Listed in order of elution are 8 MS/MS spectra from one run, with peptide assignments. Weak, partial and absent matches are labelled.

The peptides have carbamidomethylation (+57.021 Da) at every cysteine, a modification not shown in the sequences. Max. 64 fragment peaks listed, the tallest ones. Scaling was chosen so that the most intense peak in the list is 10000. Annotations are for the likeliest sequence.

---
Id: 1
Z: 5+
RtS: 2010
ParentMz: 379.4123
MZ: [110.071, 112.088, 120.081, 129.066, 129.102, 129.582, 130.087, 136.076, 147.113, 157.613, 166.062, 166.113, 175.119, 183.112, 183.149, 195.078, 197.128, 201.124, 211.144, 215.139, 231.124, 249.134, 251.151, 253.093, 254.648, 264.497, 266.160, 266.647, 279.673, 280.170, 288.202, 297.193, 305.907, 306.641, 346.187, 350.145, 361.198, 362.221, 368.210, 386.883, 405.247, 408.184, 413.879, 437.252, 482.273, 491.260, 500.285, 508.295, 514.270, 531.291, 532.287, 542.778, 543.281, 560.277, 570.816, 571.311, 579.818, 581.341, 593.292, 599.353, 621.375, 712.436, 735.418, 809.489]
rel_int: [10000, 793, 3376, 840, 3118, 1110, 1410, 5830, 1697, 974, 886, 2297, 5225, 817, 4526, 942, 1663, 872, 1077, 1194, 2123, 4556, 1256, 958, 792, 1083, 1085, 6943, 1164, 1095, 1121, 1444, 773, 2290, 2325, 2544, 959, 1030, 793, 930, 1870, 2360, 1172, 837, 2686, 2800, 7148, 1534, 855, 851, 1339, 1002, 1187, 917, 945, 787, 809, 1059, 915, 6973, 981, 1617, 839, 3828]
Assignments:
| m/z | ion |
|---|---|
| 110.071 | immonium H |
| 112.088 | immonium R-NH3 |
| 175.119 | y1 |
| 183.149 | int PI-CO |
| 197.128 | int T[Dehydrated]L |
| 211.144 | int PI |
| 249.134 | b2-NH3 |
| 251.151 | int HL |
| 253.093 | int DH |
| 254.648 | b4²⁺ |
| 266.160 | b2 |
| 288.202 | y2 |
| 350.145 | int PDH |
| 362.221 | b3-NH3 |
| 368.210 | b6²⁺ |
| 386.883 | y10³⁺ |
| 405.247 | y7²⁺ |
| 482.273 | y4-H2O |
| 491.260 | b4-NH3 |
| 500.285 | y4 |
| 508.295 | b4 |
| 531.291 | y9²⁺ |
| 542.778 | b9²⁺ |
| 543.281 | b9²⁺ isotope |
| 570.816 | y10-H2O²⁺ |
| 571.311 | y10-NH3²⁺ |
| 579.818 | y10²⁺ |
| 581.341 | y5-H2O |
| 599.353 | y5 |
| 621.375 | b5 |
| 712.436 | y6 |
| 735.418 | b6 |
| 809.489 | y7 |
Candidate: KHLEINPDHPIVET[Dehydrated]LR [0.65]; KHLEINPDHPIVE[Dehydrated]TLR [0.25]

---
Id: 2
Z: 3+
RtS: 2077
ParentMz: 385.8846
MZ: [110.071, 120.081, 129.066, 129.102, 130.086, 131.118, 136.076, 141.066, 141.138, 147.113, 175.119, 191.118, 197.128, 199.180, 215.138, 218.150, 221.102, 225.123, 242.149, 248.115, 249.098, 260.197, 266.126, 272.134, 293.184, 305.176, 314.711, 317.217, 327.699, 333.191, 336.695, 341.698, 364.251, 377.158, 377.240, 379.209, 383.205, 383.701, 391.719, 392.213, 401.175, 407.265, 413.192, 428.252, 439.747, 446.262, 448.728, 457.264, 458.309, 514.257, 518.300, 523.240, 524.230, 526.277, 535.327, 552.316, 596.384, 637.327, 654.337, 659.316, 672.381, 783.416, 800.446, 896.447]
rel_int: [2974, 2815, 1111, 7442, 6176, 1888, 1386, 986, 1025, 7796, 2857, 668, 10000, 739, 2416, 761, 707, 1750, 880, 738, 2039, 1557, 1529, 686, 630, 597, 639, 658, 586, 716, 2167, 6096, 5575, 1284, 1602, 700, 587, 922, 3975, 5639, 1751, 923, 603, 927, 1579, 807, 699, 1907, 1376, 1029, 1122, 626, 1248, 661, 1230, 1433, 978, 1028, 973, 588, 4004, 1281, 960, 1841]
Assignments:
| m/z | ion |
|---|---|
| 129.102 | y1-H2O |
| 130.086 | y1-NH3 |
| 147.113 | y1 |
| 260.197 | y2 |
| 272.134 | b2 |
| 317.217 | y3 |
| 401.175 | b3 |
| 428.252 | y4-H2O |
| 446.262 | y4 |
| 448.728 | b8²⁺ |
| 514.257 | b4 |
| 896.447 | b8 |
Candidate: RDELT[Dehydrated]LEGIK [0.85]

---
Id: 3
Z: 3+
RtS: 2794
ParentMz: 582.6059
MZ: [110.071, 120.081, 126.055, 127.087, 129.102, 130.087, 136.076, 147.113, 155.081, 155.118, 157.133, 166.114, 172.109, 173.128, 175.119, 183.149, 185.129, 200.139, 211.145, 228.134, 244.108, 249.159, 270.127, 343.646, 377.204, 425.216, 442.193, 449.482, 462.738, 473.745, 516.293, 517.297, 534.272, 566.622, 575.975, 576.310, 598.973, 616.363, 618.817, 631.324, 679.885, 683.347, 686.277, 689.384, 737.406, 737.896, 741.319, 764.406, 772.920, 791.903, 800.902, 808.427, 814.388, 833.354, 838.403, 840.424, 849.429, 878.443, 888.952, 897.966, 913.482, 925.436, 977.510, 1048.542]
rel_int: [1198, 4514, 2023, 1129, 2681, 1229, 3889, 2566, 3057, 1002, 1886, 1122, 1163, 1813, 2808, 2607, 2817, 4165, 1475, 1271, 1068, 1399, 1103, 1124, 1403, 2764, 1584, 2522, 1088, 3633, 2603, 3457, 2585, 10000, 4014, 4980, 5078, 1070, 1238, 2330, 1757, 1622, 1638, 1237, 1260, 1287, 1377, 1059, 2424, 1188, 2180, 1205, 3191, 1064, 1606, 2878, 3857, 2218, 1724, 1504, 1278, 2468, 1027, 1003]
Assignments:
| m/z | ion |
|---|---|
| 110.071 | immonium H |
| 120.081 | immonium F |
| 129.102 | y1-H2O |
| 130.087 | y1-NH3 |
| 147.113 | y1 |
| 228.134 | a3 |
| 442.193 | b5 |
| 683.347 | y6 |
| 686.277 | b7 |
| 814.388 | y7 |
| 833.354 | b8 |
Candidate: PSADAPM[Oxidation]FVMGVNHEK [0.70]

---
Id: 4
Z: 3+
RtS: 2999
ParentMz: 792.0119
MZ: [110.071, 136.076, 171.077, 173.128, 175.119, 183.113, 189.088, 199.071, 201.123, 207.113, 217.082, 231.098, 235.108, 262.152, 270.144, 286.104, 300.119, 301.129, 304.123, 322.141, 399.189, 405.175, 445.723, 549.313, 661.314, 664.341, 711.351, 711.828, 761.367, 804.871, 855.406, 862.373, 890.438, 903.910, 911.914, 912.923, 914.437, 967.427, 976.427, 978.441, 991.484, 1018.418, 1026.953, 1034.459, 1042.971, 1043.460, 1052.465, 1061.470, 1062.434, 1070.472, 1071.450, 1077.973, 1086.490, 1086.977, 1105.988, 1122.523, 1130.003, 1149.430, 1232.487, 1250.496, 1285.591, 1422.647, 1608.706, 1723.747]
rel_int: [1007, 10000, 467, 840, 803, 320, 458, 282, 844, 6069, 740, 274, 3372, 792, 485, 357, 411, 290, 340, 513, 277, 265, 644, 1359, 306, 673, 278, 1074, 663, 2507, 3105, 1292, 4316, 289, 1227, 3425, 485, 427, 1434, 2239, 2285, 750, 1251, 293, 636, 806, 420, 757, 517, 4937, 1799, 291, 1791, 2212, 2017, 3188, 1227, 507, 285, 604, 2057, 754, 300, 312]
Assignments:
| m/z | ion |
|---|---|
| 110.071 | immonium H |
| 136.076 | immonium Y |
| 171.077 | int ST-H2O |
| 175.119 | y1 |
| 189.088 | int ST |
| 207.113 | a2 |
| 231.098 | int TE |
| 235.108 | b2 |
| 301.129 | int HY |
| 322.141 | b3 |
| 405.175 | b4-H2O |
| 445.723 | y7²⁺ |
| 549.313 | y4 |
| 664.341 | y5 |
| 711.828 | y11²⁺ |
| 862.373 | y14²⁺ |
| 890.438 | y7 |
| 911.914 | y15²⁺ |
| 967.427 | y16-H2O²⁺ |
| 976.427 | y16²⁺ |
| 991.484 | y8 |
| 1026.953 | y17²⁺ |
| 1061.470 | y18-H2O²⁺ |
| 1070.472 | y18²⁺ |
| 1105.988 | y19²⁺ |
| 1122.523 | y9 |
| 1285.591 | y10 |
| 1422.647 | y11 |
| 1608.706 | y13 |
| 1723.747 | y14 |
Candidate: YASTEVDGEHYMTPEDFVQR [0.99]

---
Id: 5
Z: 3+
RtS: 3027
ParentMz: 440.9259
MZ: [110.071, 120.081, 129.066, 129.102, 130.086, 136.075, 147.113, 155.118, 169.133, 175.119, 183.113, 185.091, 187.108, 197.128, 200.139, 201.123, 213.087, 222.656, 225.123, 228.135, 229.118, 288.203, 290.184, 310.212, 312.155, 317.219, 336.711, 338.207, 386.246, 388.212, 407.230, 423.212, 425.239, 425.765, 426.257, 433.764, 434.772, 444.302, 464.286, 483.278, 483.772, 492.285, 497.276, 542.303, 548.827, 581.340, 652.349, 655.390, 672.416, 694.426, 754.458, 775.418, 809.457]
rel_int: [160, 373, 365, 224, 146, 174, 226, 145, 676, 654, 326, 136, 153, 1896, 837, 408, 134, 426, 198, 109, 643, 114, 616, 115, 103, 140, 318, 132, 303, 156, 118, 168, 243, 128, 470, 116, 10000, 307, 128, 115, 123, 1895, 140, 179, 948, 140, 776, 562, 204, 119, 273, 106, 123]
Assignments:
| m/z | ion |
|---|---|
| 175.119 | y1 |
| 185.091 | int DP-CO |
| 197.128 | a2 |
| 201.123 | int ID-CO |
| 213.087 | int DP |
| 222.656 | y3²⁺ |
| 225.123 | b2 |
| 229.118 | int ID |
| 288.203 | y2 |
| 310.212 | a3 |
| 312.155 | int DPV |
| 336.711 | y5²⁺ |
| 338.207 | b3 |
| 386.246 | y6²⁺ |
| 425.239 | int IDPV |
| 425.765 | y7-H2O²⁺ |
| 426.257 | y7-NH3²⁺ |
| 434.772 | y7²⁺ |
| 444.302 | y3 |
| 483.278 | y8-H2O²⁺ |
| 483.772 | y8-NH3²⁺ |
| 492.285 | y8²⁺ |
| 542.303 | y4-NH3 |
| 548.827 | y9²⁺ |
| 581.340 | int PVLDR |
| 655.390 | y5-NH3 |
| 672.416 | y5 |
| 694.426 | int PVLDRI |
| 754.458 | y6-NH3 |
Candidate: [Glu->pyro-Glu]-EIIDPVLDRIR [0.75]

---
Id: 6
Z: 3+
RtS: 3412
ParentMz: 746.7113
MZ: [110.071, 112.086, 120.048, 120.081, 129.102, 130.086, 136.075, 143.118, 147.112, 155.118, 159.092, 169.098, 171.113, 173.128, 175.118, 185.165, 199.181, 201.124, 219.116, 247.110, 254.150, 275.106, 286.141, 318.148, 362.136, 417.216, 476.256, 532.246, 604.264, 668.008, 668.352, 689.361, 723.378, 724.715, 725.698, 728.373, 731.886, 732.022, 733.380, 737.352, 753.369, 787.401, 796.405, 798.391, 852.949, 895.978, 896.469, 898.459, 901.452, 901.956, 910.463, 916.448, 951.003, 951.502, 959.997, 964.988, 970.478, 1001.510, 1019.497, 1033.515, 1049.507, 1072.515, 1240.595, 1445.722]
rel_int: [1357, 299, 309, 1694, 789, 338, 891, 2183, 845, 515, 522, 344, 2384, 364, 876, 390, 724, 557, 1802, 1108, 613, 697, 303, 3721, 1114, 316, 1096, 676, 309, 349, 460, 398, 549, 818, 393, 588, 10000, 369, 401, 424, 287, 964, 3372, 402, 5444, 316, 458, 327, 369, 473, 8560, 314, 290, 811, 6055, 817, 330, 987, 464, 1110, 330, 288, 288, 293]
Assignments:
| m/z | ion |
|---|---|
| 112.086 | immonium R-NH3 |
| 136.075 | immonium Y |
| 143.118 | a2 |
| 171.113 | b2 |
| 173.128 | int TV-CO |
| 175.118 | y1 |
| 201.124 | int TV |
| 219.116 | int VM[Oxidation]-CO |
| 247.110 | int VM[Oxidation] |
| 254.150 | b3-CH4SO |
| 318.148 | b3 |
| 362.136 | int M[Oxidation]VD |
| 417.216 | b4 |
| 476.256 | y8²⁺ |
| 532.246 | b5 |
| 724.715 | parent-CH4SO³⁺ |
| 731.886 | y13²⁺ |
| 787.401 | y14-H2O²⁺ |
| 796.405 | y14²⁺ |
| 852.949 | y15²⁺ |
| 901.452 | y16-H2O²⁺ |
| 901.956 | y16-NH3²⁺ |
| 910.463 | y16²⁺ |
| 951.502 | y8 |
| 959.997 | y17²⁺ |
| 1001.510 | y18-CH4SO²⁺ |
| 1033.515 | y18²⁺ |
| 1049.507 | y9-NH3 |
Candidate: AVM[Oxidation]VDLEPTVVDEVRAGTYR via the M+2 peak [0.90]

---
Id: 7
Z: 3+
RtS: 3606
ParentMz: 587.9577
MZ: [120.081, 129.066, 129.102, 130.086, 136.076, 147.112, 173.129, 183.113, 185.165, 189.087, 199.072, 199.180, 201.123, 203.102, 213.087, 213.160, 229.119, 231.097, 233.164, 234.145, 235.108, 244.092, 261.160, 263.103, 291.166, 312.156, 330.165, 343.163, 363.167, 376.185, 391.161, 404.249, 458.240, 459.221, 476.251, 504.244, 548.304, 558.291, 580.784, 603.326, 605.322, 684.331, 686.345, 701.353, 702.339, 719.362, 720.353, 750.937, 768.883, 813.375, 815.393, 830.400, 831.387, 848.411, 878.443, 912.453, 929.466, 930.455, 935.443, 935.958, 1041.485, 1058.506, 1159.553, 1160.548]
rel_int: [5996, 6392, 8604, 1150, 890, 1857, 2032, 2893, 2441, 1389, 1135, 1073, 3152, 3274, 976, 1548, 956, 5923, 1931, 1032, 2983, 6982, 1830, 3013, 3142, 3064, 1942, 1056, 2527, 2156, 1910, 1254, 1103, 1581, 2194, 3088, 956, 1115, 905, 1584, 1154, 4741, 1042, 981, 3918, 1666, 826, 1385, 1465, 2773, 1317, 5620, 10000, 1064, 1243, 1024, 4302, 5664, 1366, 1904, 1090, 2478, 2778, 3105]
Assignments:
| m/z | ion |
|---|---|
| 120.081 | immonium F |
| 129.066 | b2 |
| 129.102 | y1-H2O |
| 130.086 | y1-NH3 |
| 147.112 | y1 |
| 234.145 | y2 |
| 244.092 | b3 |
| 291.166 | y3 |
| 312.156 | int VTE-H2O |
| 330.165 | int VTE |
| 363.167 | a4 |
| 376.185 | int DFL |
| 391.161 | b4 |
| 404.249 | y4 |
| 476.251 | a5 |
| 504.244 | b5 |
| 548.304 | y6 |
| 605.322 | y7 |
| 686.345 | b7-H2O |
| 701.353 | y8-H2O |
| 702.339 | y8-NH3 |
| 719.362 | y8 |
| 813.375 | y9-NH3 |
| 815.393 | b8-H2O |
| 830.400 | y9 |
| 912.453 | y10-NH3 |
| 929.466 | y10 |
| 1041.485 | y11-NH3 |
| 1058.506 | y11 |
| 1159.553 | y12 |
| 1160.548 | y12 isotope |
Candidate: GADFLVTEVE[Dehydrated]NGGSLGSK [0.75]; GADFLVT[Dehydrated]EVENGGSLGSK [0.10]

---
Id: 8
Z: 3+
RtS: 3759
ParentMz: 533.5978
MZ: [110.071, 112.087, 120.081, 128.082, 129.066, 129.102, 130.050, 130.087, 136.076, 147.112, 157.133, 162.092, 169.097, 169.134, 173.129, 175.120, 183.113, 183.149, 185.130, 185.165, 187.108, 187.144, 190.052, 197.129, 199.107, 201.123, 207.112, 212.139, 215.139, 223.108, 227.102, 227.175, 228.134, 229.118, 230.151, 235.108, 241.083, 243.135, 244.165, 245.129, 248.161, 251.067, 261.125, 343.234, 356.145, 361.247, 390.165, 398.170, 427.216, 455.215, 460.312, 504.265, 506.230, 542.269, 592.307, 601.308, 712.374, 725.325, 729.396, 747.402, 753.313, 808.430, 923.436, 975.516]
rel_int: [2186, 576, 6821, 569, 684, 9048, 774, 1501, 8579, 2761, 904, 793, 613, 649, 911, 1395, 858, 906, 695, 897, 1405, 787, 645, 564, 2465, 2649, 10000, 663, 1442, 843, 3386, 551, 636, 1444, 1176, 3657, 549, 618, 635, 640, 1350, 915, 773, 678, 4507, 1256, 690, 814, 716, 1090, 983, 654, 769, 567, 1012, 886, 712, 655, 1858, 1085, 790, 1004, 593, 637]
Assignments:
| m/z | ion |
|---|---|
| 120.081 | immonium F |
| 129.102 | y1-H2O |
| 130.087 | y1-NH3 |
| 136.076 | immonium Y |
| 147.112 | y1 |
| 169.097 | int VS[Dehydrated] |
| 187.144 | int LT-CO |
| 197.129 | int LT-H2O |
| 199.107 | int PE-CO |
| 201.123 | int EV-CO |
| 207.112 | a2 |
| 215.139 | int LT |
| 227.102 | int PE |
| 229.118 | int EV |
| 230.151 | y2-H2O |
| 235.108 | b2 |
| 248.161 | y2 |
| 261.125 | int YP |
| 343.234 | y3-H2O |
| 356.145 | int PEE |
| 361.247 | y3 |
| 390.165 | int YPE |
| 398.170 | b3 |
| 455.215 | int PEEV |
| 460.312 | y4 |
| 592.307 | y11-H2O²⁺ |
| 601.308 | y11²⁺ |
| 729.396 | y7-H2O |
| 747.402 | y7 |
| 753.313 | b6 |
| 975.516 | y9 |
Candidate: SFYPEEVS[Dehydrated]SMVLTK [0.45]; SFYPEEVSS[Dehydrated]MVLTK [0.45]

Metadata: Species in the dataset: Homo sapiens and Mus musculus. The study asks what sacsin, the protein lost in the neurodegenerative ataxia ARSACS, does in neurons. Endogenous sacsin was immunoprecipitated from SH-SY5Y cells differentiated into neurons, with SACS knockout cells as the negative control, to find its interactors. Label-free proteomics compared cerebella of 5-month-old Sacs knockout and wild-type mice (3 each, each injected twice). Recorded for this sample: strain: C57BL/6; material: cerebellum; genotype: Sacs knockout; extract: whole tissue lysate (8 M urea); method: Orbitrap Exploris 480. Digest: trypsin. These are HCD spectra.